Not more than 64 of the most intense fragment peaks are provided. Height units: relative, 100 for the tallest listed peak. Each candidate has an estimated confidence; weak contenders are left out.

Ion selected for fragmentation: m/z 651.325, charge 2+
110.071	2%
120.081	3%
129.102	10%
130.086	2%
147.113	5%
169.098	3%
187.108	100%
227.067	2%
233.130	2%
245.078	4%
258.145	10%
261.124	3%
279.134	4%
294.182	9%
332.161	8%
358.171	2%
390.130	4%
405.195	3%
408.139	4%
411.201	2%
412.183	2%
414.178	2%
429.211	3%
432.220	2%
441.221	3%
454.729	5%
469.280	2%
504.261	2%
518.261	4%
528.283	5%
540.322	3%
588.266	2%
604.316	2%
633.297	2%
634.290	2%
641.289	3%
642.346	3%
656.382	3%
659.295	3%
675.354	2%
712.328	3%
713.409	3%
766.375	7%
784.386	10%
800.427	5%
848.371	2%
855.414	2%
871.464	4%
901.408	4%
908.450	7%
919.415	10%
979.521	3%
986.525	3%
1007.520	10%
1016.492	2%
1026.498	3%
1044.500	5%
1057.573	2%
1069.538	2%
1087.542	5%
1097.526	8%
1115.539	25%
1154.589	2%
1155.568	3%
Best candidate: EDASGKPVPYAPA
Posterior probability: 99%
Runners-up: n/a
Modifications: none; Molecular formula: C58H88N14O20; Cleavages seen: 7 of 12; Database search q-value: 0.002; Protein match: Rhodanese-related sulfurtransferase (SAMN02745219_00175, A0A1M6AJZ1); Protein positions: 240-252; Neutral mass: 1300.635 Da
Matched peaks: 187.108 [y2], 258.145 [y3], 518.261 [y5], 986.525 [y10], 1057.573 [y11], 245.078 [b2], 588.266 [b6], 784.386 [b8], 441.221 [b9²⁺], 1044.500 [b10], 1115.539 [b11], 169.098 [y2-H2O], 1154.589 [y12-H2O], 1155.568 [y12-NH3], 227.067 [b2-H2O], 766.375 [b8-H2O], 432.220 [b9-H2O²⁺], 1026.498 [b10-H2O], 1097.526 [b11-H2O], 1087.542 [a11], 233.130 [internal-PY-CO], 261.124 [internal-PY], 294.182 [internal-PVP], 332.161 [internal-PYA], 429.211 [internal-PYAP], 528.283 [internal-PVPYA]

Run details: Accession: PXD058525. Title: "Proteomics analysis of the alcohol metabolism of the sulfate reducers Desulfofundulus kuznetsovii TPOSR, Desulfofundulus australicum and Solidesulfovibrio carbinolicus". Sample conditions: organism: Desulfofundulus kuznetsovii; strain: TPOSR; material: cells; genotype: wild type; treatment: electron donor: lactate (control); dose: 20 mM; time: mid-exponential phase; setting: 55 °C. Proteolysis was carried out with trypsin. Measured on Orbitrap Exploris 480 (HCD).